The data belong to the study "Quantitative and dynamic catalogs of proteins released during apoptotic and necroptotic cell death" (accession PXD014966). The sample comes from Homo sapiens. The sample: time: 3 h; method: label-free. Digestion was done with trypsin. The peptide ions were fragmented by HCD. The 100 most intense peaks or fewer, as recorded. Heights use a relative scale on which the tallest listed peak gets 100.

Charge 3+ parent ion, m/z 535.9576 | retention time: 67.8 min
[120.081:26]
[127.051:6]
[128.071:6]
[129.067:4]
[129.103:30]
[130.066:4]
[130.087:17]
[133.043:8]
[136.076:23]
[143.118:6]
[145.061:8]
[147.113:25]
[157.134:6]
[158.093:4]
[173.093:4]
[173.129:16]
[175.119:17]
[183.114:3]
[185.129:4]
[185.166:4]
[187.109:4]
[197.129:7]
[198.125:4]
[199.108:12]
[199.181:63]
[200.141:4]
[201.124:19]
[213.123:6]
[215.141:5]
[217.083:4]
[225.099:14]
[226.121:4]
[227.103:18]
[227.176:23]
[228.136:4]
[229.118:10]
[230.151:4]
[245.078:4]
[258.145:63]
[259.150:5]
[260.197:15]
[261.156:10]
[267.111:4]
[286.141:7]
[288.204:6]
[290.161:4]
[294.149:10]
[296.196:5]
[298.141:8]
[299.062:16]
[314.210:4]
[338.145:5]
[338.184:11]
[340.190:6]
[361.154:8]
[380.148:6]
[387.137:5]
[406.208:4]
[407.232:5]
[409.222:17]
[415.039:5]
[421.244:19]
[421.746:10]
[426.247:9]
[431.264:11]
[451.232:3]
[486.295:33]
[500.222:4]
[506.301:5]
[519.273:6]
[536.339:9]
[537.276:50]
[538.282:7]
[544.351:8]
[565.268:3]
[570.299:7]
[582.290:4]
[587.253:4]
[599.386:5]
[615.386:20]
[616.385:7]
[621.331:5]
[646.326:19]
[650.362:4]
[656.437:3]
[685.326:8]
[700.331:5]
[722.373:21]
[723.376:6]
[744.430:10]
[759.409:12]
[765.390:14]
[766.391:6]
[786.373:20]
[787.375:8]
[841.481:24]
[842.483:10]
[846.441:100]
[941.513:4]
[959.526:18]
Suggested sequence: HSIAQLDPEALGNIK 0.99
Calculated monoisotopic mass: 1604.8522 Da; Precursor error: -0.8 ppm; Matched intensity: 24%; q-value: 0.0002; Precursor neutral mass: 1604.851 Da; Residues the ladder does not order: H1-S2, Q5-L6, G12-N13
Peaks accounted for: y1-H2O 129.103 | y1-NH3 130.087 | y1 147.113 | b2 225.099 | y2 260.197 | b3 338.184 | b4 409.222 | y8++ 421.244 | y8++ isotope 421.746 | y4 431.264 | b5-H2O 519.273 | y5 544.351 | y6 615.386 | y6 isotope 616.385 | b6 650.362 | y7 744.430 | b7 765.390 | b7 isotope 766.391 | y8 841.481 | y8 isotope 842.483
Likely co-fragmented peptide: ILSLC(cam)PEIK, charge 2, m/z 536.81; its peaks: b2 227.176 | b3 314.210 | y4 486.295 | y5 646.326 | y6 759.409 | y7 846.441 | y8 959.526